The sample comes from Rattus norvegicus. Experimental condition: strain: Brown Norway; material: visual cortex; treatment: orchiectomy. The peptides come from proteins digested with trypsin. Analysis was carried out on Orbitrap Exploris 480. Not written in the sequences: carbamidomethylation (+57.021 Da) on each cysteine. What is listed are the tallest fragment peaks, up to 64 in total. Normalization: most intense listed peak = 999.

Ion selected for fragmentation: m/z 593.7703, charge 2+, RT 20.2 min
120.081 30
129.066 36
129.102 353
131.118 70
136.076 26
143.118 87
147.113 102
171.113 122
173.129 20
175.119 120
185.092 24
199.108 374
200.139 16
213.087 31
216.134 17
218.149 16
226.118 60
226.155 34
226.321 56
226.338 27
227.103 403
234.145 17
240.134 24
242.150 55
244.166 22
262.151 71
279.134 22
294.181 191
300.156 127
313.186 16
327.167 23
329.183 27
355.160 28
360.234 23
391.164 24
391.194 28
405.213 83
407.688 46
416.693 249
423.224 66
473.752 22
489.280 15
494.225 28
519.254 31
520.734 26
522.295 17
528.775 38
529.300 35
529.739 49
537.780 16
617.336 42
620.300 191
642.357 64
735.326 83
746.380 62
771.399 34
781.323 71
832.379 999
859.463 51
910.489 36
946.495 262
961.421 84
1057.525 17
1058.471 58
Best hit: GAPEPDTQESR (0.99)
Formula: C47H75N15O21 | Monoisotopic mass: 1185.5262 Da | Precursor mass error: -0.1 ppm | Share of listed intensity explained: 40% | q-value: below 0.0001
Annotation:
mz,ion
129.066,b2
175.119,y1
226.118,b3
262.151,y2
327.167,a4
355.160,b4
391.194,y3
407.688,y7-H2O++
416.693,y7++
519.254,y4
520.734,y9-H2O++
529.739,y9++
620.300,y5
735.326,y6
832.379,y7
961.421,y8
1058.471,y9